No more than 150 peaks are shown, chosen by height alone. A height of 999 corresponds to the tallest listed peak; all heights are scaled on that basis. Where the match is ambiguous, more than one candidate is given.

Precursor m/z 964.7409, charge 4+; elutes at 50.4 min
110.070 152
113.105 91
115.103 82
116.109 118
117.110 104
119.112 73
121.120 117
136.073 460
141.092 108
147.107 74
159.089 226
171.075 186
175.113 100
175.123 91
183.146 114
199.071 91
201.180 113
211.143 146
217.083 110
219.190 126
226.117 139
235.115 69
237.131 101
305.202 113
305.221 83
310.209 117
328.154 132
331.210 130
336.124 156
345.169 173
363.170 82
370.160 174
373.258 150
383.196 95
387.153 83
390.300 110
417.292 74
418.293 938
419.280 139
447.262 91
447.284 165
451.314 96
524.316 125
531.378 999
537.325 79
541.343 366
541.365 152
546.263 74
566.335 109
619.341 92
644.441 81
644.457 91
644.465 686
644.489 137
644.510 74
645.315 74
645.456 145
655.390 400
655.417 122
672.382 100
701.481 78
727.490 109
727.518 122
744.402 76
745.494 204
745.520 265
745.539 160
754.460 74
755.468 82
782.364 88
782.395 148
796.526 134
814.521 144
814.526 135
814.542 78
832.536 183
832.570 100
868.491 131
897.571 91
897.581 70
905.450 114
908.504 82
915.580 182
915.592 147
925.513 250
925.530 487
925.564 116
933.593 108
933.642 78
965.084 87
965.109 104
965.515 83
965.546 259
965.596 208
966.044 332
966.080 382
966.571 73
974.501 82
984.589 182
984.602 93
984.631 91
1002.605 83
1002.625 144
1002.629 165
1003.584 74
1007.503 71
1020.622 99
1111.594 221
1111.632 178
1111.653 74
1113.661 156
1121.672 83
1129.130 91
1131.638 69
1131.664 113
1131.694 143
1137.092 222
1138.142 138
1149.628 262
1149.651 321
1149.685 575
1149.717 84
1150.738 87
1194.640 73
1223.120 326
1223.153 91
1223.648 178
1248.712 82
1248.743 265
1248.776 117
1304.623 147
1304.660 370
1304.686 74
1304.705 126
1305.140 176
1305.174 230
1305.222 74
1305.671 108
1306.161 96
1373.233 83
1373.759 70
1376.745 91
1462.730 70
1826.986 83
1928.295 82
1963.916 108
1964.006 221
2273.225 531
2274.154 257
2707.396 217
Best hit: [+304.2054]-ILLTSTSEVYGDPLVHPQPETYWGNVNPIGVR
Confidence: firm, 99%
Modifications: an iTRAQ 8-plex tag on the N-terminus | Elemental formula: C169[13C]7H271N44[15N]O52 | Bonds covered: 19 of 31 | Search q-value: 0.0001 | Neutral mass: 3854.934 Da | Order taken from the database: G11-D12, P13-V15, H16-Y22, P28-I29, G30-R32
Fragment matches:
110.070 → Imm-H
113.105 → tag reporter
115.103 → tag reporter
116.109 → tag reporter
117.110 → tag reporter
119.112 → tag reporter
121.120 → tag reporter
199.071 → internal-SE-H2O
211.143 → internal-PL
217.083 → internal-SE
226.117 → internal-PQ
331.210 → y3
390.300 → a1
418.293 → b1
524.316 → y5-NH3
531.378 → b2
541.343 → y5
644.465 → b3
655.390 → y6
672.382 → internal-PLVHPQ
727.490 → b4-H2O
745.520 → b4
754.460 → y7
814.526 → b5-H2O
832.536 → b5
868.491 → y8
905.450 → y16-NH3^2
908.504 → y9-NH3
915.580 → b6-H2O
925.530 → y9
933.593 → b6
1002.625 → b7-H2O
1020.622 → b7
1111.594 → y10
1121.672 → a8
1131.664 → b8-H2O
1137.092 → y20^2
1149.651 → b8
1223.120 → y22^2
1248.743 → b9
1304.660 → y23^2
1373.233 → b22^2
1964.006 → y17
2273.225 → y20
2707.396 → y24

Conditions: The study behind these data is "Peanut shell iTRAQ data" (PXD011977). Sample from Arachis hypogaea. Enzyme used for proteolysis: trypsin. Spectrometer: TripleTOF 5600.